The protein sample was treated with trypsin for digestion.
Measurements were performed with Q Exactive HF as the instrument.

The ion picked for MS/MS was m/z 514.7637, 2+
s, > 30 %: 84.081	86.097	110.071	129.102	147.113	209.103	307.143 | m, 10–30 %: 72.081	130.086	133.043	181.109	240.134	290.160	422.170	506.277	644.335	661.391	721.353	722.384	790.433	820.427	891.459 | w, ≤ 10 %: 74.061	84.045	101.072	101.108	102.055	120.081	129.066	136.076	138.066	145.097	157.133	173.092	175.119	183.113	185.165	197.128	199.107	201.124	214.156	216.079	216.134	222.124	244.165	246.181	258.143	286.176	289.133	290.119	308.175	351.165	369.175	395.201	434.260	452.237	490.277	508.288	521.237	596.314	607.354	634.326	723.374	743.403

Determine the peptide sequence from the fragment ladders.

The uncharged mass of the precursor at m/z 514.7637 (2+) is 1027.513 Da.

In the y series, reading runs from the C-terminus and begins at water plus a proton (19.018):
y1 147.113: +128.095 = K
y2 307.143: +160.030 = C(+57.02)
y3 422.170: +115.027 = D
y4 521.237: +99.067 = V
y5 634.326: +113.089 = L/I
y6 721.353: +87.027 = S
y7 820.427: +99.074 = V
y8 891.459: +71.032 = A
MH+ - last y ion: 137.06 = H

The b series goes from the N-terminus, and its starting value is a proton (1.007):
b2 209.103: +208.096 = a gap that may be A + H (this step gives no order)
b3 308.175: +99.072 = V
b4 395.201: +87.026 = S
b5 508.288: +113.087 = L/I
b6 607.354: +99.066 = V
b7 722.384: +115.030 = D
Going from the last b ion to the whole peptide (MH+ minus water): 288.13 = a gap that may be C(+57.02) + K (this step gives no order)

The match is HAVSLVDC[Carbamidomethyl]K (calculated mass 1027.512 Da). Telling L from I takes more than these masses.

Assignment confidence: 0.99
Explained peaks: 72.081 Imm-V | 84.081 Imm-K-NH3 | 86.097 Imm-L/I | 101.108 Imm-K | 110.071 Imm-H | 129.102 y_1-H2O | 130.086 y_1-NH3 | 133.043 Imm-C(cam) | 147.113 y_1 | 181.109 a_2 | 183.113 internal SL-H2O | 201.124 internal SL | 209.103 b_2 | 240.134 internal AVS-H2O | 258.143 internal AVS | 289.133 y_2-H2O | 290.119 y_2-NH3 | 290.160 b_3-H2O | 307.143 y_2 | 308.175 b_3 | 395.201 b_4 | 422.170 y_3 | 490.277 b_5-H2O | 508.288 b_5 | 521.237 y_4 | 607.354 b_6 | 634.326 y_5 | 721.353 y_6 | 722.384 b_7 | 820.427 y_7 | 891.459 y_8